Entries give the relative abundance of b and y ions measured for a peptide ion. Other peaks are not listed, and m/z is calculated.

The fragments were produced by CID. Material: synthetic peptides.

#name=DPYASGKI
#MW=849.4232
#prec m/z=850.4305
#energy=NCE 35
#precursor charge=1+
m/z, rel. int., assignment
260.197, 1, y2
317.218, 1, y3
376.150, 4, b3
404.250, 4, y4
447.187, 6, b4
475.287, 7, y5
534.219, 8, b5
591.241, 7, b6
638.351, 6, y6
719.336, 11, b7
735.404, 100, y7

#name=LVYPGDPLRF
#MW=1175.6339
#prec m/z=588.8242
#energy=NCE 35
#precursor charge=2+
m/z, rel. int., assignment
166.086, 1, y1
213.160, 12, b2
322.187, 2, y2
324.179, 1, y5^2+
376.223, 19, b3
401.216, 10, y7^2+
435.271, 1, y3
473.276, 2, b4
482.748, 100, y8^2+
506.285, 10, b9^2+
530.297, 1, b5
532.282, 9, y9^2+
532.324, 9, y4
645.324, 4, b6
647.351, 1, y5
704.373, 3, y6
742.377, 1, b7
801.425, 64, y7
855.461, 1, b8
964.489, 19, y8
1011.562, 2, b9
1063.557, 1, y9

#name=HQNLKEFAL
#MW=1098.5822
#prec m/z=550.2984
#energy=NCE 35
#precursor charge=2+
m/z, rel. int., assignment
203.139, 8, y2
247.130, 1, b4^2+
266.125, 26, b2
304.176, 1, y5^2+
311.177, 2, b5^2+
350.207, 10, y3
375.698, 14, b6^2+
380.168, 7, b3
417.740, 2, y7^2+
449.233, 36, b7^2+
479.250, 6, y4
481.769, 11, y8^2+
484.751, 83, b8^2+
493.252, 100, b4
607.345, 11, y5
621.347, 21, b5
720.429, 8, y6
750.389, 10, b6
834.472, 50, y7
897.458, 12, b7
962.531, 20, y8
968.495, 3, b8

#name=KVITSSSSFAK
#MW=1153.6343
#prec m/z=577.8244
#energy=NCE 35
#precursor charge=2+
m/z, rel. int., assignment
218.150, 3, y2
228.171, 10, b2
270.145, 1, y5^2+
341.255, 10, b3
352.203, 1, b7^2+
357.177, 1, y7^2+
365.218, 3, y3
442.302, 6, b4
452.250, 4, y4
464.243, 3, y9^2+
469.253, 1, b9^2+
504.772, 3, b10^2+
529.334, 7, b5
539.282, 5, y5
616.366, 3, b6
626.314, 12, y6
703.398, 2, b7
713.346, 26, y7
790.430, 4, b8
814.394, 56, y8
927.478, 100, y9
937.499, 7, b9
1008.536, 17, b10
1026.547, 57, y10

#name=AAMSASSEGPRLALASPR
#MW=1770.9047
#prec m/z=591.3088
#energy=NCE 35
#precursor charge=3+
m/z, rel. int., assignment
175.119, 1, y1
180.106, 1, y3^2+
272.166, 3, y5^2+
272.172, 3, y2
274.122, 4, b3
359.204, 11, y3
361.154, 6, b4
364.227, 1, y7^2+
430.241, 11, y4
432.191, 14, b5
442.277, 3, y8^2+
490.804, 8, y9^2+
519.223, 32, b6
519.314, 32, y10^2+
523.240, 16, b11^2+
543.325, 18, y5
579.782, 23, b12^2+
583.836, 6, y11^2+
606.255, 7, b7
614.362, 7, y6
615.301, 16, b13^2+
627.352, 25, y12^2+
670.868, 91, y13^2+
671.843, 32, b14^2+
706.386, 50, y14^2+
707.361, 31, b15^2+
727.446, 3, y7
735.298, 5, b8
749.902, 100, y15^2+
750.877, 20, b16^2+
792.319, 4, b9
799.404, 2, b17^2+
815.422, 53, y16^2+
850.941, 2, y17^2+
883.547, 4, y8
889.372, 1, b10
980.600, 1, y9
1037.621, 1, y10
1045.473, 5, b11
1158.557, 1, b12

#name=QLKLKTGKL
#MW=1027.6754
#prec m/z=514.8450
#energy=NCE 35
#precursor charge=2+
m/z, rel. int., assignment
209.637, 1, y4^2+
242.150, 5, b2
242.168, 5, b4^2+
260.197, 2, y2
306.216, 2, b5^2+
317.218, 5, y3
330.226, 1, y6^2+
370.245, 2, b3
385.250, 3, b7^2+
394.274, 14, y7^2+
418.266, 16, y4
449.298, 100, b8^2+
450.816, 13, y8^2+
546.361, 17, y5
611.424, 2, b5
659.445, 23, y6
712.472, 1, b6
769.493, 3, b7
787.540, 30, y7
897.588, 1, b8
900.624, 1, y8